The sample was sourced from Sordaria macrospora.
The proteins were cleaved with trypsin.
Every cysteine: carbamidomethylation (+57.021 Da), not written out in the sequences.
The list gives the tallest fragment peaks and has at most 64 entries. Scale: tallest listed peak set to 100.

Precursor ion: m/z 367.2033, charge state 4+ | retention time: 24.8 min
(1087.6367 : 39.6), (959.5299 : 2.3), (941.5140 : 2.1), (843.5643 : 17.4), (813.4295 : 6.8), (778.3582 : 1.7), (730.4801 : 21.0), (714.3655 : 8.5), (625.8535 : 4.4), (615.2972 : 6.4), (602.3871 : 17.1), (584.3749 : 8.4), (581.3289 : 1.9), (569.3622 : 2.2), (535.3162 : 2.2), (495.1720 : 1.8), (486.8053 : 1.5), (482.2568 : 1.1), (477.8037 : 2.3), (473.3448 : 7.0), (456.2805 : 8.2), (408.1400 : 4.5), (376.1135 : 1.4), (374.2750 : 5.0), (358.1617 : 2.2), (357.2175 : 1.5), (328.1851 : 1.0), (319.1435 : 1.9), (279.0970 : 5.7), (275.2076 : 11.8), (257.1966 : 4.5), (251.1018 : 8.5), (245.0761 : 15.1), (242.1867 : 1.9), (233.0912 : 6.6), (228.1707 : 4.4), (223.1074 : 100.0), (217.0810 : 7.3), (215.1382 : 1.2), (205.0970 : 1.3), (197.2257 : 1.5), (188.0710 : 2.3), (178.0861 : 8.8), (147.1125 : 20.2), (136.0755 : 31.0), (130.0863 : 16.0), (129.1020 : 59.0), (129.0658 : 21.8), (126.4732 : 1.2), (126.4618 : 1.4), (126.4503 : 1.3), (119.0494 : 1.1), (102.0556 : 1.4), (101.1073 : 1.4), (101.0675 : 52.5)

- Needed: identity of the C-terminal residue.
  Lysine, symbol K.

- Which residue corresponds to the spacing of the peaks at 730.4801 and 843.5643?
  The separation is 113.0842, consistent with leucine or isoleucine (L/I) at residue mass 113.0841.

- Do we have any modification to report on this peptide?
  No, none.

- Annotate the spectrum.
  147.1125 is y1 +K, 275.2076 is y2 +K, 374.2750 is y3 +V, 473.3448 is y4 +V, 602.3871 is y5 +E, 730.4801 is y6 +K, 843.5643 is y7 +I, 486.8053 is y8 2+ +E, 1087.6367 is y9 +D, 625.8535 is y10 2+ +Y, 129.0658 is b2 +GA, 129.1020 is y1-H2O, 130.0863 is y1-NH3, 257.1966 is y2-H2O, 584.3749 is y5-H2O, 477.8037 is y8-H2O 2+, 535.3162 is y9-H2O 2+, 328.1851 is internal-EVV, 358.1617 is internal-DEI, 408.1400 is internal-YDE, 456.2805 is internal-KEVV, 495.1720 is internal-SYDE, 101.1073 is K immonium, 102.0556 is E immonium, 136.0755 is Y immonium

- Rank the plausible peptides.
  GASYDEIKEVVKK
Certainty: confident
Next best: -

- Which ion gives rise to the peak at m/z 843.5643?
  What appears at m/z 843.5643 is y7, namely the last 7 residues (IKEVVKK), charge 1+.

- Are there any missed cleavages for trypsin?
  Cleavage was missed after K8 and K12, for a total of 2.

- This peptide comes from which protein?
  Glyceraldehyde-3-phosphate dehydrogenase (GPD, Q8WZN0), residues 251 to 263.

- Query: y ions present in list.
  y1, y2, y3, y4, y5, y6, y7, y8, y9 and y10.